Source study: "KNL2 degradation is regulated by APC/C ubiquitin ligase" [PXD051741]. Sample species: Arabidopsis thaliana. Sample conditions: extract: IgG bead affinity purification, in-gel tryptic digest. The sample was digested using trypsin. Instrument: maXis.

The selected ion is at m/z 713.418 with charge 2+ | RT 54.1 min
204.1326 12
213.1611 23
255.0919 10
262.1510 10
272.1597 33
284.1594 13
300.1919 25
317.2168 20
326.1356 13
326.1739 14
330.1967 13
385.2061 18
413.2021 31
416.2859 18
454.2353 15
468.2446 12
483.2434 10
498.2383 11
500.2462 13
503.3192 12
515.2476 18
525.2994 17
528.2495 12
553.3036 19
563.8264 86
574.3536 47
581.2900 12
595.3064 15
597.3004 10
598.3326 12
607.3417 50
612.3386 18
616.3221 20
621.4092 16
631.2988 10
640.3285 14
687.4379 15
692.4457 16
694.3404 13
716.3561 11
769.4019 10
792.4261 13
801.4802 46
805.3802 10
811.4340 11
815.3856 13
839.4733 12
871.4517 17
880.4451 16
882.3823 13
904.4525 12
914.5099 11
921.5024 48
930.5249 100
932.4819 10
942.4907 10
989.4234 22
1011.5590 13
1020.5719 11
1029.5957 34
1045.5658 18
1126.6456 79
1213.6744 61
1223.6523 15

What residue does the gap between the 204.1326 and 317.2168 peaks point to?
Measured gap 113.0842 versus residue mass 113.0841: a match to leucine or isoleucine (L/I).

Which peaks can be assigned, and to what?
204.1326,y2+ +GK
317.2168,y3+ +I
416.2859,y4+ +V
503.3192,y5+ +S
574.3536,y6+ +A
687.4379,y7+ +I
801.4802,y8+ +N
930.5249,y9+ +E
1029.5957,y10+ +V
1126.6456,y11+ +P
563.8264,y11++
1213.6744,y12+ +S
607.3417,y12++
213.1611,b2+ +LV
300.1919,b3+ +S
598.3326,y12-H2O++
272.1597,IAS internal
284.1594,VSP internal
413.2021,SPVE internal

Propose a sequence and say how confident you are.
LVSPVENIASVIGK - 0.99